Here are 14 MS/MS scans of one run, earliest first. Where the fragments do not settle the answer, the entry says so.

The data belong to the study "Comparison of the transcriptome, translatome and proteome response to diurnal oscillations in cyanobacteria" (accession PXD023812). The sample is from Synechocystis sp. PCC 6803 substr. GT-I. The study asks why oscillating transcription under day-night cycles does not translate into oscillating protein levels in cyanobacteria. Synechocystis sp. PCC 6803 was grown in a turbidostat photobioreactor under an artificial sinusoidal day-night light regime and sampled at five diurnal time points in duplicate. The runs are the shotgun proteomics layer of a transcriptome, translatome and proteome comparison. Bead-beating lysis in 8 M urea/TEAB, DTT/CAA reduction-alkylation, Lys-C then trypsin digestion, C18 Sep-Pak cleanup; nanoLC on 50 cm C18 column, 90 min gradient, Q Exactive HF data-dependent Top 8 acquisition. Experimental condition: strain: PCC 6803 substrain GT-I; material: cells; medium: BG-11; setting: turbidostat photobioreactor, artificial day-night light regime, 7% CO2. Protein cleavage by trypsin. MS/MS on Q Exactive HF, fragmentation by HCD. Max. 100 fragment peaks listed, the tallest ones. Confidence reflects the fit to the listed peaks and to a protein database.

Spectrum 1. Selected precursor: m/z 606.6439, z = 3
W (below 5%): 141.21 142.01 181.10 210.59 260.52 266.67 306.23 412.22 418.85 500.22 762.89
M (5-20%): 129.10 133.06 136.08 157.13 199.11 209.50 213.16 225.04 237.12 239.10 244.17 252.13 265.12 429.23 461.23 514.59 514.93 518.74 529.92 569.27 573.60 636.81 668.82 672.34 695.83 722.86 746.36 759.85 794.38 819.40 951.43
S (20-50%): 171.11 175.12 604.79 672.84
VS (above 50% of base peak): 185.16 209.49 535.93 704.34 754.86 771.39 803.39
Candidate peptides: {"VIPTAQATN(deam)LTM(ox)NRDR": 0.85, "VIPTAQATNLTM(ox)N(deam)RDR": 0.10}
Peak identities (best match):
- y14++, 803.39
- a2, 185.16
- y14+++, 535.93
- y12++, 704.34
- y14-CH4SO++, 771.39
- y13++, 754.86
- y1, 175.12
- y10++, 604.79
- int(PT-CO), 171.11
- y12-CH4SO++ 13C, 672.84
- y13-CH4SO++, 722.86
- y12-CH4SO++, 672.34
- b2, 213.16
- int(PT), 199.11
- y11++, 668.82
- y7++, 461.23
- y11-CH4SO++, 636.81
- y7-CH4SO++, 429.23
- y9++, 569.27
- y14-H2O++, 794.38
- y8++, 518.74
- int(PT-H2O), 181.10

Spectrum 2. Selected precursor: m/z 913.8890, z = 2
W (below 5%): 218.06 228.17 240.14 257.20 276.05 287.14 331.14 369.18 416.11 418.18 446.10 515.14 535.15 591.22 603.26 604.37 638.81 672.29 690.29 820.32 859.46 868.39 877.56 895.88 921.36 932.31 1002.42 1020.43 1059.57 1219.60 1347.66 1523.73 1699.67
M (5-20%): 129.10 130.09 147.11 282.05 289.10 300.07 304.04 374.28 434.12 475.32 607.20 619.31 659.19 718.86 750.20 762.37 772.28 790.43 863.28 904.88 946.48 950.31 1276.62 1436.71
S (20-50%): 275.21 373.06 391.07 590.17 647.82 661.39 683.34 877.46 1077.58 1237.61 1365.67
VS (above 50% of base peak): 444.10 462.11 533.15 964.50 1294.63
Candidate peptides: {"C(pyrocam)C(cam)SAAGC(cam)LSSEGETVKK": 0.90}
Peak identities:
- y12, 1294.63
- b4-H2O, 444.10
- y9, 964.50
- b4, 462.11
- b5, 533.15
- y10, 1077.58
- y13, 1365.67
- b3-H2O, 373.06
- y8, 877.46
- b3, 391.07
- y11, 1237.61
- b6, 590.17
- y13++, 683.34
- y12++, 647.82
- y6, 661.39
- y2, 275.21
- parent-H2O++, 904.88
- y4, 475.32
- b7, 750.20
- y1, 147.11
- y7, 790.43
- b2, 304.04
- y1-H2O, 129.10
- y14++, 718.86
- y15++, 762.37
- a4, 434.12
- b8, 863.28
- y1-NH3, 130.09
- b9, 950.31
- y3, 374.28
- y12-H2O, 1276.62
- y11++, 619.31
- y9-H2O, 946.48
- int(AGC(cam)), 289.10
- y14, 1436.71
- a2, 276.05
- y2-H2O, 257.20
- int(GC(cam)), 218.06
- y5, 604.37
- y13-H2O, 1347.66
- b9-H2O, 932.31
- y15, 1523.73
- int(VK), 228.17
- y11-H2O, 1219.60
- y8-H2O, 859.46
- int(GC(cam)L), 331.14
- y10-H2O, 1059.57
- int(SAAG), 287.14
- int(GC(cam)LS), 418.18
- y12-H2O++, 638.81
- b5-H2O, 515.14

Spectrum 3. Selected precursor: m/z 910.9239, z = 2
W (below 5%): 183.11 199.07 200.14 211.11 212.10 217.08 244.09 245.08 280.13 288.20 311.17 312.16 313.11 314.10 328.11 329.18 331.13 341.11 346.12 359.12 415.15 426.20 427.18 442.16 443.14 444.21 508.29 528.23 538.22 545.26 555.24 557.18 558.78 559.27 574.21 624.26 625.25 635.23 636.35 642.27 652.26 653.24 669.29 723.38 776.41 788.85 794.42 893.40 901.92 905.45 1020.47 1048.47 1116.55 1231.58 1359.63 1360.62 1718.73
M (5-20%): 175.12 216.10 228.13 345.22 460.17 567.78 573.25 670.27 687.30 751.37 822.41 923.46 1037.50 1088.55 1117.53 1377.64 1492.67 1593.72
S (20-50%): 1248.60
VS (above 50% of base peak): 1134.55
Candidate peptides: {"LNTDENPNTAS(fo)QYGIR": 0.60, "LNTDENPNT(fo)ASQYGIR": 0.25}
Peak identities (best match):
- y10, 1134.55
- y11, 1248.60
- b2, 228.13
- int(NTDE), 460.17
- y12, 1377.64
- y13, 1492.67
- y7, 822.41
- y9, 1037.50
- y3, 345.22
- y8, 923.46
- y6, 751.37
- y10++, 567.78
- y1, 175.12
- y10-NH3, 1117.53
- b6-NH3, 670.27
- y14, 1593.72
- int(NT), 216.10
- b5, 573.25
- b6, 687.30
- y4, 508.29
- b4, 444.21
- int(TD), 217.08
- b3, 329.18
- int(TDE), 346.12
- b6-H2O, 669.29
- b2-NH3, 211.11
- b5-H2O, 555.24
- y5, 636.35
- y10-H2O, 1116.55
- b4-H2O, 426.20
- y11-NH3, 1231.58
- int(DEN), 359.12
- y12-NH3, 1360.62
- int(DE), 245.08
- int(NTD), 331.13
- a2, 200.14
- parent-H2O++, 901.92
- int(EN), 244.09
- b3-NH3, 312.16
- y12-H2O, 1359.63
- y10-NH3++, 559.27
- b3-H2O, 311.17
- int(TD-H2O), 199.07
- b4-NH3, 427.18
- y9-NH3, 1020.47
- a5, 545.26
- y8-H2O, 905.45
- y2, 288.20
- y14-NH3++, 788.85
- int(TDE-H2O), 328.11
- int(NP), 212.10
- int(NTD-H2O), 313.11
- y10-H2O++, 558.78
- int(DEN-H2O), 341.11

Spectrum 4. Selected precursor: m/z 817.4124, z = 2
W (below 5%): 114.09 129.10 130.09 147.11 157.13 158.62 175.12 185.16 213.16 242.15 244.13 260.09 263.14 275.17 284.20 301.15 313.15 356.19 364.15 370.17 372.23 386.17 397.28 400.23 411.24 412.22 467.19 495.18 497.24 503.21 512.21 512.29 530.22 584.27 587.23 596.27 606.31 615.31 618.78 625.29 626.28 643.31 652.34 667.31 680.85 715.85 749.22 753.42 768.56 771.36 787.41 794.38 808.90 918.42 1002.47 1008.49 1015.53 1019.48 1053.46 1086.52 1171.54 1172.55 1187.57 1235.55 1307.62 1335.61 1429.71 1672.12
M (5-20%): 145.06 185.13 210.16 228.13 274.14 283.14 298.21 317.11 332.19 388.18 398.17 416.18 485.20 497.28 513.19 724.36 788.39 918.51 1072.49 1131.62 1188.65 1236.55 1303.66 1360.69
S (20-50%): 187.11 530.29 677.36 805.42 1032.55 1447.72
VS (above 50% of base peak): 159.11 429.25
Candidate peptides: {"SVSGN(deam)GVNLQFTPGQK": 0.99}
Peak identities:
- y4, 429.25
- a2, 159.11
- y9, 1032.55
- y5, 530.29
- b2, 187.11
- y7, 805.42
- y6, 677.36
- y14, 1447.72
- y8, 918.51
- y12, 1303.66
- y7-NH3, 788.39
- y11, 1188.65
- y13, 1360.69
- int(SG), 145.06
- y10, 1131.62
- b6-H2O, 485.20
- int(PGQ), 283.14
- b3, 274.14
- int(NL), 228.13
- y3, 332.19
- y14++, 724.36
- int(SGN(deam)G), 317.11
- b6, 503.21
- y4-NH3, 412.22
- y1, 147.11
- int(SGN(deam)), 260.09
- b4-H2O, 313.15
- y4-H2O, 411.24
- y7-H2O, 787.41
- b7-H2O, 584.27
- y13++, 680.85
- y2, 275.17
- b11-H2O, 1086.52
- y1-H2O, 129.10
- y14-H2O, 1429.71
- b12-H2O, 1187.57
- parent-NH3++, 808.90
- int(N(deam)GVN), 386.17
- int(VSG), 244.13
- y14-NH3++, 715.85
- y1-NH3, 130.09
- y5-H2O, 512.29
- int(NLQ), 356.19
- int(LQ), 242.15
- y12++, 652.34

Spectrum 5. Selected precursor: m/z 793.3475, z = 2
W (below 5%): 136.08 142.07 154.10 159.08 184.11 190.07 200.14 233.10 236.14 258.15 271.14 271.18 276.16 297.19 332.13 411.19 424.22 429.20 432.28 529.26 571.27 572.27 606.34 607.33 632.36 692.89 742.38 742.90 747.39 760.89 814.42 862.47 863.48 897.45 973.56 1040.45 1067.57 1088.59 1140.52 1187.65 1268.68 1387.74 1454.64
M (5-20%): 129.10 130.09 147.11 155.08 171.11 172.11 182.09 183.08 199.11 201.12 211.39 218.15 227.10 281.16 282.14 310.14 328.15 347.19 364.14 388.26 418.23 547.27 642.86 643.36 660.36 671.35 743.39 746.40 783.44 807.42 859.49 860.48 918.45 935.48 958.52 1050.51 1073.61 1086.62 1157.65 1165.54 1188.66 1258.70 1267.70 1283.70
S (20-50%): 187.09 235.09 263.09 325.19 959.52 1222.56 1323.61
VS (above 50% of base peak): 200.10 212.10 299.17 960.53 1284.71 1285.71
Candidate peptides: {"MMTGDDQFLEAAEK": 0.99}
Peak identities:
- a2, 235.09
- y12, 1323.61
- y11, 1222.56
- b2, 263.09
- y4, 418.23
- y1, 147.11
- y7, 807.42
- y5, 547.27
- y6, 660.36
- y9, 1050.51
- y1-H2O, 129.10
- y3, 347.19
- y8, 935.48
- y10, 1165.54
- y1-NH3, 130.09
- y8-NH3, 918.45
- b3, 364.14
- y2, 276.16
- y5-H2O, 529.26
- y2-H2O, 258.15
- y13, 1454.64

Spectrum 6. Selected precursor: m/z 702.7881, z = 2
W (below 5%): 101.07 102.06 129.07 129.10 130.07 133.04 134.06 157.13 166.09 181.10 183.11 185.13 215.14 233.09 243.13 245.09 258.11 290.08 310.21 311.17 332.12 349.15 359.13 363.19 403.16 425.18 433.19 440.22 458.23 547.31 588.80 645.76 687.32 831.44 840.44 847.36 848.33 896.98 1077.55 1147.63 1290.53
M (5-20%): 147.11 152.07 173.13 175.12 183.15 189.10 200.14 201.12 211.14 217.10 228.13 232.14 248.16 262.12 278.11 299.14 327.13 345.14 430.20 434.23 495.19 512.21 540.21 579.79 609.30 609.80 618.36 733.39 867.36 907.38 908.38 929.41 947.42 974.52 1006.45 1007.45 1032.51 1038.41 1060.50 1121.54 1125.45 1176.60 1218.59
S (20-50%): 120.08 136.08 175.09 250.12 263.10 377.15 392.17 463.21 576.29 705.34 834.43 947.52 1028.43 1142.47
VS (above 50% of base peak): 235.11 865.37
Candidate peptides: {"N(deam)FNYC(cam)ELAC(cam)GR": 0.95}
Peak identities:
- y7, 865.37
- a2, 235.11
- y8, 1028.43
- y6, 705.34
- y4, 463.21
- y5, 576.29
- b3, 377.15
- Imm-Y, 136.08
- b2, 263.10
- Imm-F, 120.08
- y3, 392.17
- y9, 1142.47
- int(NY-CO), 250.12
- y2, 232.14
- y1, 175.12
- b4, 540.21
- y9-NH3, 1125.45
- int(NY), 278.11
- a4, 512.21
- int(FN), 262.12
- int(LA-CO), 157.13
- Imm-E, 102.06
- int(LA), 185.13
- int(EL-CO), 215.14
- int(C(cam)E), 290.08
- b2-H2O, 245.09
- b3-H2O, 359.13
- y7++, 433.19
- y7-NH3, 848.33
- a3, 349.15
- Imm-C(cam), 133.04
- y6-H2O, 687.32
- int(FNY), 425.18
- y7-H2O, 847.36
- int(C(cam)EL), 403.16
- int(EL), 243.13

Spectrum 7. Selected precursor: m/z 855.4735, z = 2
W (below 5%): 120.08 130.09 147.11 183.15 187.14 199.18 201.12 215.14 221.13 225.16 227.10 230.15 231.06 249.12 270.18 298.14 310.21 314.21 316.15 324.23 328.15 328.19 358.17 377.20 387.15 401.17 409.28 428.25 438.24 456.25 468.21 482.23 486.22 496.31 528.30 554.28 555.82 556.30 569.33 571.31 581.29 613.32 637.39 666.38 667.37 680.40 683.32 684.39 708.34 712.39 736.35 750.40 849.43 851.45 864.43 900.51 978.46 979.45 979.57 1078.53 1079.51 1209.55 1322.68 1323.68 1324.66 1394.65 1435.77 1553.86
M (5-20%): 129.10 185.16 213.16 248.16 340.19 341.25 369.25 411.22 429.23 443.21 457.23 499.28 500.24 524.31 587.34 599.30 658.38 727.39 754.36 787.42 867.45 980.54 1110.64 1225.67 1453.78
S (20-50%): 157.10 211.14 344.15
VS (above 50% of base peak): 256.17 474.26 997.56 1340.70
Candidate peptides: {"GVVIN(deam)DIPLEALPETK isolated at M+1": 0.90}
Peak identities:
- b3, 256.17
- y9, 997.56
- y4, 474.26
- y12, 1340.70
- int(IP), 211.14
- int(IN(deam)D), 344.15
- b2, 157.10
- y13, 1453.78
- y10, 1110.64
- a2, 129.10
- int(VI-CO), 185.16
- int(PLEA), 411.22
- y2, 248.16
- y5, 587.34
- y6, 658.38
- int(PLEAL), 524.31
- b6, 599.30
- b4, 369.25
- int(VIN(deam)D), 443.21
- int(VI), 213.16
- y9++, 499.28
- y7, 787.42
- y13++, 727.39
- int(PLE), 340.19
- y11, 1225.67
- y4-NH3, 457.23
- a4, 341.25
- int(IP-CO), 183.15
- b7, 712.39
- y8, 900.51
- int(PET), 328.15
- y4-H2O, 456.25
- y12-NH3, 1323.68
- y1, 147.11
- int(IPL), 324.23
- y12-H2O, 1322.68
- int(PE), 227.10
- b6-H2O, 581.29
- a7, 684.39
- int(N(deam)D), 231.06
- y2-H2O, 230.15
- y3, 377.20
- y13-H2O, 1435.77
- y10++, 555.82
- y5-H2O, 569.33
- int(VIN(deam)), 328.19
- a6, 571.31
- y1-NH3, 130.09

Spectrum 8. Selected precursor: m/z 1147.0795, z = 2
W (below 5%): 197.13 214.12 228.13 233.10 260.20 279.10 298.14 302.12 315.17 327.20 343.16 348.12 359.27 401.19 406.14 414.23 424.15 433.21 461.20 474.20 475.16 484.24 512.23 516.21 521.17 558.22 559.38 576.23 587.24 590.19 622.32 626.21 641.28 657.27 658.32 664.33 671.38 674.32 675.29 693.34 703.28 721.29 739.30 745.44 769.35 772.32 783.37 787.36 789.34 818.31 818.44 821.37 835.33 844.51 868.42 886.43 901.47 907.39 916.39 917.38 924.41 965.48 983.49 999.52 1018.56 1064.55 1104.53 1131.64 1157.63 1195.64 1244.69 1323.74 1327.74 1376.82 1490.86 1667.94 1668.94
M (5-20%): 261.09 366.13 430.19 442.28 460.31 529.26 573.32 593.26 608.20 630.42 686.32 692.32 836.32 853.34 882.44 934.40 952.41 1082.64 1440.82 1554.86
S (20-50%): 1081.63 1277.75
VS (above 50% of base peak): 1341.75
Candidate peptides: {"EMYN(deam)SLNVPVPGM(ox)VDAVTVLK": 0.95}
Peak identities:
- y13, 1341.75
- y13-CH4SO, 1277.75
- y11-CH4SO, 1081.63
- b8-H2O, 934.40
- b8, 952.41
- y14, 1440.82
- y15, 1554.86
- y6, 630.42
- b5-H2O, 608.20
- y11++, 573.32
- int(N(deam)SLN), 430.19
- b7, 853.34
- y4, 460.31
- b2, 261.09
- int(YN(deam)S), 366.13
- b7-NH3, 836.32
- int(YN(deam)S-H2O), 348.12
- b6-H2O, 721.29
- int(SLNV), 414.23
- b7-H2O, 835.33
- y14-CH4SO, 1376.82
- a2, 233.10
- y7, 745.44
- int(LN), 228.13
- y2, 260.20
- int(VPGM(ox)), 401.19
- b5, 626.21
- y15-CH4SO, 1490.86
- b3-H2O, 406.14
- int(PGM(ox)VDA), 587.24
- y13-H2O, 1323.74
- int(PGM(ox)VD), 516.21
- b6, 739.30
- y16 13C, 1668.94
- y12, 1244.69
- y5, 559.38
- y16, 1667.94
- int(SLN), 315.17
- int(YN(deam)), 279.10
- a8, 924.41
- int(NV), 214.12
- b4-H2O, 521.17
- y8, 844.51
- int(PGM(ox)), 302.12
- int(LNV), 327.20
- b3, 424.15
- y3, 359.27
- y13++, 671.38
- int(VP), 197.13

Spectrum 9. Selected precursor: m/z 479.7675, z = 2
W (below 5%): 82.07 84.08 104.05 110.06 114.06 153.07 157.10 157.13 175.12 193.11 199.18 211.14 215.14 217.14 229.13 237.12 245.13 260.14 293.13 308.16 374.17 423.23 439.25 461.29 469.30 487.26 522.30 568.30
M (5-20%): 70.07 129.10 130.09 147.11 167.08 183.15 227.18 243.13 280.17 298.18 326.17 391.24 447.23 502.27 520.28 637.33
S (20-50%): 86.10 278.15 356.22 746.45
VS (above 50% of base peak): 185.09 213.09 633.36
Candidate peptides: {"(+26)-DAILELMK": 0.85}
Peak identities:
- b2, 213.09
- a2, 185.09
- y5, 633.36
- int(ILE), 356.22
- Imm-L/I, 86.10
- y6, 746.45
- y2, 278.15
- y3, 391.24
- int(LE), 243.13
- y1, 147.11
- y4, 520.28
- b3, 326.17
- y1-H2O, 129.10
- a3, 298.18
- int(IL), 227.18
- y1-NH3, 130.09
- y4-H2O, 502.27
- a1, 114.06
- Imm-M, 104.05
- Imm-K-NH3, 84.08
- b4, 439.25
- int(ILEL), 469.30
- int(LE-CO), 215.14
- int(IL-CO), 199.18
- int(LELM), 487.26
- y2-H2O, 260.14
- b5, 568.30
- b3-H2O, 308.16
- int(ELM), 374.17
- int(LM-CO), 217.14
- int(LM), 245.13

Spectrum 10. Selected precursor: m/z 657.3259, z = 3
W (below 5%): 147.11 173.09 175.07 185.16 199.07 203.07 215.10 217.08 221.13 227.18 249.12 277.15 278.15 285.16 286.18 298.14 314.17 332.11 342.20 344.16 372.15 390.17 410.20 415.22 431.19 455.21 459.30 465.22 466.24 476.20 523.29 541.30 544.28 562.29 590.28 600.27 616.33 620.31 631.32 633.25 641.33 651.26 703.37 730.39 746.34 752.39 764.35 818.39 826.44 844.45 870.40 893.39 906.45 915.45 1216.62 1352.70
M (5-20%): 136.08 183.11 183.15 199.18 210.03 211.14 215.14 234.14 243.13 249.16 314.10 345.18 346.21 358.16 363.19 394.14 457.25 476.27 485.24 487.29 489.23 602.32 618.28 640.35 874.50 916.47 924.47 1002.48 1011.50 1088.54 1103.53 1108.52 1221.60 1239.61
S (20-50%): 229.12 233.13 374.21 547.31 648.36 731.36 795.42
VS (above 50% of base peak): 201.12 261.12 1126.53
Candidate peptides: {"DLEPYIIN(deam)SEFTALESK": 0.99}
Peak identities:
- a2, 201.12
- y10, 1126.53
- int(PY), 261.12
- b2, 229.12
- int(PYI), 374.21
- y6, 648.36
- int(PY-CO), 233.13
- y7, 795.42
- y5, 547.31
- b6, 731.36
- y2, 234.14
- y11, 1239.61
- y4, 476.27
- int(II-CO), 199.18
- Imm-Y, 136.08
- b3, 358.16
- y8, 924.47
- b5, 618.28
- int(YI-CO), 249.16
- y3, 363.19
- y9, 1011.50
- int(LE), 243.13
- int(N(deam)SE-H2O), 314.10
- y3-H2O, 345.18
- int(PYII), 487.29
- int(PYIIN(deam)), 602.32
- y10-H2O, 1108.52
- y11-H2O, 1221.60
- int(LE-CO), 215.14
- b4, 455.21
- y11++, 620.31
- y1, 147.11
- int(FT), 249.12
- int(II), 227.18
- int(IIN(deam)), 342.20
- int(N(deam)S-CO), 175.07
- int(EPY), 390.17
- y12, 1352.70
- int(N(deam)SE), 332.11
- int(YI), 277.15
- y8-H2O, 906.45
- b7, 844.45
- a5, 590.28
- int(EPY-H2O), 372.15
- int(FT-CO), 221.13
- int(N(deam)S), 203.07
- int(SE-H2O), 199.07
- int(SE), 217.08
- int(TAL), 286.18
- int(TALE), 415.22
- a6, 703.37
- int(ALE), 314.17
- y3-H2O++, 173.09
- b5-H2O, 600.27

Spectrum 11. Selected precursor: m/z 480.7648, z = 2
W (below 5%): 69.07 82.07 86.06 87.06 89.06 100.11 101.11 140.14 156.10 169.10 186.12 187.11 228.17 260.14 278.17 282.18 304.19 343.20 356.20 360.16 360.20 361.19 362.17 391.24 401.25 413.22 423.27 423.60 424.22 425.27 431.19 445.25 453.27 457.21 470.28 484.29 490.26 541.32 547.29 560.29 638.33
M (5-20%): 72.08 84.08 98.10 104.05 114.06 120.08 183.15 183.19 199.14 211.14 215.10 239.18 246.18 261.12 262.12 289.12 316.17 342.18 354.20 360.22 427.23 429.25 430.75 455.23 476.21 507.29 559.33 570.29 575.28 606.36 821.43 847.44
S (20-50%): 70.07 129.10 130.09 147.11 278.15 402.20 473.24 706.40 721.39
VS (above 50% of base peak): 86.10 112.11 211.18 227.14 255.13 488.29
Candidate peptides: {"(+26)-IDFAPLMK": 0.85}
Peak identities:
- a1, 112.11
- Imm-L/I, 86.10
- b2, 255.13
- a2, 227.14
- y4, 488.29
- y1, 147.11
- y2, 278.15
- b4, 473.24
- b3, 402.20
- y6, 706.40
- y1-H2O, 129.10
- Imm-P, 70.07
- y1-NH3, 130.09
- y5, 559.33
- Imm-M, 104.05
- int(PL), 211.14
- int(PL-CO), 183.15
- Imm-K-NH3, 84.08
- Imm-F, 120.08
- b5, 570.29
- int(PLM), 342.18
- y2-NH3, 261.12
- int(FAP), 316.17
- b4-H2O, 455.23
- int(FAPL), 429.25
- y7, 821.43
- y2-H2O, 260.14
- y3, 391.24
- int(APL), 282.18
- int(APLM), 413.22
- a4, 445.25
- y4-H2O, 470.28
- int(DFAP), 431.19
- Imm-K, 101.11
- int(AP), 169.10

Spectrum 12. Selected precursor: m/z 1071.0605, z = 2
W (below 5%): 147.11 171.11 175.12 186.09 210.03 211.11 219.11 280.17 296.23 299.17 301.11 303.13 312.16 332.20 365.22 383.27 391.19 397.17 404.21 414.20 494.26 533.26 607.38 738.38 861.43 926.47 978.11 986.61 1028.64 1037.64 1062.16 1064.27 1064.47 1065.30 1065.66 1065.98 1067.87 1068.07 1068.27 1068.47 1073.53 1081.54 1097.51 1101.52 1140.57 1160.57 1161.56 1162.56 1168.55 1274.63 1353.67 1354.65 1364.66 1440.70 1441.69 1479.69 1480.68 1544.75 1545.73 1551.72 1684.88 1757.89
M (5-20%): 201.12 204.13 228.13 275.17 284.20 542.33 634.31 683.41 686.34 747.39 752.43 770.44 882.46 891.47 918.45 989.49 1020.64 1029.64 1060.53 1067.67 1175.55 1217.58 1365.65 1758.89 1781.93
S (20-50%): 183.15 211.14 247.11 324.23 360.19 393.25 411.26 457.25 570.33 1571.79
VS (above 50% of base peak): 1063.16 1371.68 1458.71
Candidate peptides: {"(+26)-YGLPILSPVDAAGNLTEEAGK": 0.90}
Peak identities:
- y14, 1371.68
- y15, 1458.71
- b5, 570.33
- b3, 360.19
- b4, 457.25
- b2, 247.11
- int(LP-CO), 183.15
- int(LP), 211.14
- int(PILS), 411.26
- y16, 1571.79
- int(LPI), 324.23
- y9, 918.45
- y18++, 891.47
- y11, 1060.53
- y10, 989.49
- y12, 1175.55
- a5, 542.33
- int(NL), 228.13
- y18, 1781.93
- b6, 683.41
- y6, 634.31
- b7, 770.44
- y14++, 686.34
- y18-H2O++, 882.46
- b7-H2O, 752.43
- y7, 747.39
- y3, 275.17
- int(LS), 201.12
- y2, 204.13
- y14-NH3, 1354.65
- y14-H2O, 1353.67
- y5, 533.26
- y8, 861.43
- a3, 332.20
- y13, 1274.63
- y1, 147.11
- y4, 404.21
- y15-NH3, 1441.69
- y15-H2O, 1440.70
- a2, 219.11
- int(PVD), 312.16
- y17, 1684.88
- int(GL), 171.11
- int(PILSPV), 607.38

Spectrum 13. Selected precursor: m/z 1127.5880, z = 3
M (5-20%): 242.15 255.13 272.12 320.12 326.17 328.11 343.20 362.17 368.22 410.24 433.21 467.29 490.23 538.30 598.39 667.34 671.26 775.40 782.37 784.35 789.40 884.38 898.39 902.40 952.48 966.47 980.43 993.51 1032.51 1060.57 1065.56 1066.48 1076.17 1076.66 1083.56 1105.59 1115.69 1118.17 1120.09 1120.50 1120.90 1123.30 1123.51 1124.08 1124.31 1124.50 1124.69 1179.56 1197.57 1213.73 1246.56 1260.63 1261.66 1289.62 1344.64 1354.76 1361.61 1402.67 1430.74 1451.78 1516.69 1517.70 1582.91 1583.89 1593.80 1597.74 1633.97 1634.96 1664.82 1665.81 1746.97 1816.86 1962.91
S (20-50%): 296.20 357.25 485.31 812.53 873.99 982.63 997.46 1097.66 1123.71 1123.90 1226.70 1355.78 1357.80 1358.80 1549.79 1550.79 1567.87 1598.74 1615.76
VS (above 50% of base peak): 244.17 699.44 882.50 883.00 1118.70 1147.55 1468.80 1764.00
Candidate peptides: {"VNPDDSQQLSLFDGVPVVNQEDGLITIQLPK isolated at M+2": 0.99}
Peak identities:
- y16++ 13C, 883.00
- y16, 1764.00
- y16++, 882.50
- y2, 244.17
- y13, 1468.80
- y6, 699.44
- y10, 1097.66
- b9, 997.46
- y11, 1226.70
- y14, 1567.87
- y4, 485.31
- y9, 982.63
- y7, 812.53
- y3, 357.25
- b15, 1615.76
- int(VPV), 296.20
- y16-NH3++, 873.99
- b15-NH3, 1598.74
- b8, 884.38
- int(PDDSQQ), 671.26
- b14 13C, 1517.70
- y5, 598.39
- b14, 1516.69
- b15-H2O, 1597.74
- b9-NH3, 980.43
- int(PVVN), 410.24
- int(DGV), 272.12
- b11-H2O, 1179.56
- b11, 1197.57
- int(PVVNQ), 538.30
- int(PDD), 328.11
- y16-NH3, 1746.97
- b10-H2O, 1066.48
- int(FDG), 320.12
- y12, 1354.76
- b12, 1344.64
- int(TIQ), 343.20
- int(PVVNQE), 667.34
- int(LFDG), 433.21
- int(QL), 242.15
- y13-NH3, 1451.78

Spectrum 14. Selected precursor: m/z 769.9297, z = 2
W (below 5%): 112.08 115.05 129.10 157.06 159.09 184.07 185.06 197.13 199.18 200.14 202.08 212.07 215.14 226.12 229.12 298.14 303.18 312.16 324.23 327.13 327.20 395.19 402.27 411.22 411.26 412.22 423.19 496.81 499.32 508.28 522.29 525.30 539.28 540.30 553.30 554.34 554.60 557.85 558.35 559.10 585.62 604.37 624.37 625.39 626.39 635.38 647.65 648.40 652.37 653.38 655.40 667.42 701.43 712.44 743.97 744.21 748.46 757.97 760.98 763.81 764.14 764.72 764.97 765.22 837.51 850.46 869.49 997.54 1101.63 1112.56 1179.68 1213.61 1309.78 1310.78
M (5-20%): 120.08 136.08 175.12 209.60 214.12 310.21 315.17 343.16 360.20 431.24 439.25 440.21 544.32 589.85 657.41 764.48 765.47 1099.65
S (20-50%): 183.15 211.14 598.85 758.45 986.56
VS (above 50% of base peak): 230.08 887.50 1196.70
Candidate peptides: {"NN(deam)LPLVETLLAGGAR": 0.70, "N(deam)NLPLVETLLAGGAR": 0.30}
Peak identities (best match):
- b2, 230.08
- y12, 1196.70
- y9, 887.50
- y10, 986.56
- y12++, 598.85
- int(LP), 211.14
- y8, 758.45
- int(LP-CO), 183.15
- y11, 1099.65
- y6, 544.32
- y5, 431.24
- y7, 657.41
- y4, 360.20
- int(PLV), 310.21
- a3, 315.17
- y1, 175.12
- int(N(deam)LPL), 439.25
- b3, 343.16
- b4, 440.21
- y12-H2O++, 589.85
- y13++, 655.40
- b5, 553.30
- b6, 652.37
- a2, 202.08
- int(TL), 215.14
- int(PLVETL), 653.38
- y9-H2O, 869.49
- a5, 525.30
- a4, 412.22
- int(TL-H2O), 197.13
- int(GG), 115.05
- int(PLVET), 540.30
- y3, 303.18
- b4-NH3, 423.19
- b2-H2O, 212.07
- int(N(deam)L), 229.12
- a6, 624.37
- int(LPL), 324.23
- y13, 1309.78